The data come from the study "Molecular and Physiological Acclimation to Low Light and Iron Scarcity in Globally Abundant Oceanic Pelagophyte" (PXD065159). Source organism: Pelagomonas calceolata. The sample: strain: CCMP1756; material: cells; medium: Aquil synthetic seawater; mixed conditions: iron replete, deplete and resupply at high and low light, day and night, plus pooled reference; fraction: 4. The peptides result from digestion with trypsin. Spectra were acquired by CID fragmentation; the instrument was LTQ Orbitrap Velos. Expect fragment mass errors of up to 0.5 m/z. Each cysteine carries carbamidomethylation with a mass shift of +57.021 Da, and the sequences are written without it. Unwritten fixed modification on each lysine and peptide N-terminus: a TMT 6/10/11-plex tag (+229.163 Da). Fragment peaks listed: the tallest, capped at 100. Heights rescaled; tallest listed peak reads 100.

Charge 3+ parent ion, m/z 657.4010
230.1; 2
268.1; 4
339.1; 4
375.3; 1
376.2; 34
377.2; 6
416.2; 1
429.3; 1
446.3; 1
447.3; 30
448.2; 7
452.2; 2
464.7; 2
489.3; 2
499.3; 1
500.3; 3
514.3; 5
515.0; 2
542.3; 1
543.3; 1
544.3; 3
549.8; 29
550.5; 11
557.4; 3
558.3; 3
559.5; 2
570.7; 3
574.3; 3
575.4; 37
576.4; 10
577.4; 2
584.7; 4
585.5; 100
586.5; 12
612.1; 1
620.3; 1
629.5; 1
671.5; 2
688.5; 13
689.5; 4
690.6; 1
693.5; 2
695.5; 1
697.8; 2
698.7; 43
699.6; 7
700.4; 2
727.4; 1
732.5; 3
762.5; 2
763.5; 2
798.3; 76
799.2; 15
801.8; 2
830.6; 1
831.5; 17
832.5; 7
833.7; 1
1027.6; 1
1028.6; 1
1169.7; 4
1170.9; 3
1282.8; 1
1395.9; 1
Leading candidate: SNIVGMPVAALLQAK
Assignment confidence: 0.99
Mods: only the fixed ones
Calculated mass: 1969.1800 Da
Error: +0.6 ppm
Bond coverage: 10 of 14
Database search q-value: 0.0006
Order not fixed by the main ion series: S1-I3, V4-M6
Peaks accounted for:
y1: 376.2
y2: 447.3
y3: 575.4
y4: 688.5
y5: 801.8
y9++: 570.7
b3: 544.3
b6: 831.5
b7++: 464.7
b8: 1027.6
b8++: 514.3
b9++: 549.8
b10: 1169.7
b10++: 585.5
b11: 1282.8
b12: 1395.9
b12++: 698.7
b14++: 798.3
y3-H2O: 557.4
y3-NH3: 558.3
y1 M+1: 377.2
y2 M+1: 448.2
y3 M+1: 576.4
b6 M+1: 832.5
b10 M+1: 1170.9